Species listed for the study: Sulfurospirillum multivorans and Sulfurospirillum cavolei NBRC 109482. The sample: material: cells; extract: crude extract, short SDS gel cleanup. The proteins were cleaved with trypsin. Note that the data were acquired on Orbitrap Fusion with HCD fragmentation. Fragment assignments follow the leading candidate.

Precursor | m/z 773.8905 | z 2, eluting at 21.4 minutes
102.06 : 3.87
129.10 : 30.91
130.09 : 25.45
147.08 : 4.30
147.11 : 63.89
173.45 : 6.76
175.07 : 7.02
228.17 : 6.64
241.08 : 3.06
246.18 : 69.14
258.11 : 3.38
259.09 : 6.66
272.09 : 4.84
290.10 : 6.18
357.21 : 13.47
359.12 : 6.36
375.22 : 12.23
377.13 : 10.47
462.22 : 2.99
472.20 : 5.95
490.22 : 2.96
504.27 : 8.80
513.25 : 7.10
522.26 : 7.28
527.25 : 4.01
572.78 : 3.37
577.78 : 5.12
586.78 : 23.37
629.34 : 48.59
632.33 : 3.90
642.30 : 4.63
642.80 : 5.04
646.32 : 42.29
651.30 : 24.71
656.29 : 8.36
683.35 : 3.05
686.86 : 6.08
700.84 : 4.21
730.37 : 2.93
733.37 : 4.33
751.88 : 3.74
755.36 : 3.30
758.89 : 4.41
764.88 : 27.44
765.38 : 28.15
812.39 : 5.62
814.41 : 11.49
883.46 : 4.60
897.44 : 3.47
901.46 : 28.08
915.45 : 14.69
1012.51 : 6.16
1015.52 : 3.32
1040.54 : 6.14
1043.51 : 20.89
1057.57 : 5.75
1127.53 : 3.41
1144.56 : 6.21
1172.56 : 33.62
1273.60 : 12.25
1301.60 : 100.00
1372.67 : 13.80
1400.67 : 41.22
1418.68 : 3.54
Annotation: 147.11 y1 +K, 246.18 y2 +V, 375.22 y3 +E, 504.27 y4 +E, 632.33 y5 +Q, 733.37 y6 +T, 901.46 y8 +PA, 1057.57 y9 +R, 629.34 y11²⁺ +SI, 686.86 y12²⁺ +D, 730.37 y13²⁺ +S, 175.07 b2 +SS, 290.10 b3 +D, 377.13 b4 +S, 490.22 b5 +I, 646.32 b6 +R, 814.41 b8 +PA, 915.45 b9 +T, 1043.51 b10 +Q, 522.26 b10²⁺, 1172.56 b11 +E, 586.78 b11²⁺, 1301.60 b12 +E, 651.30 b12²⁺, 1400.67 b13 +V, 700.84 b13²⁺, 129.10 y1-H2O, 130.09 y1-NH3, 228.17 y2-H2O, 357.21 y3-H2O, 883.46 y8-H2O, 1040.54 y9-NH3, 272.09 b3-H2O, 359.12 b4-H2O, 472.20 b5-H2O, 897.44 b9-H2O, 513.25 b10-H2O²⁺, 577.78 b11-H2O²⁺, 642.30 b12-H2O²⁺, 147.08 a2, 462.22 a5, 1015.52 a10, 1144.56 a11, 1273.60 a12, 1372.67 a13, 764.88 parent-H2O²⁺, 241.08 int. EE-H2O, 258.11 int. QE, 259.09 int. EE, 527.25 int. PATQE, 656.29 int. PATQEE, 102.06 imm(E), 642.80 b12-H2O²⁺+i, 765.38 parent-H2O²⁺+i
Best match: SSDSIRPATQEEVK (prob. 99%)
Mods: none | Elemental formula: C63H107N19O26 | Cleavages seen: 12 of 13 | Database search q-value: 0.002 | From protein: Formate dehydrogenase, catalytic subunit alpha FdhA (fdhA3, A0AA86AQU3) | Protein positions: 36-49 | Organism: Sulfurospirillum multivorans | Peptide ends: one end was not made by the enzyme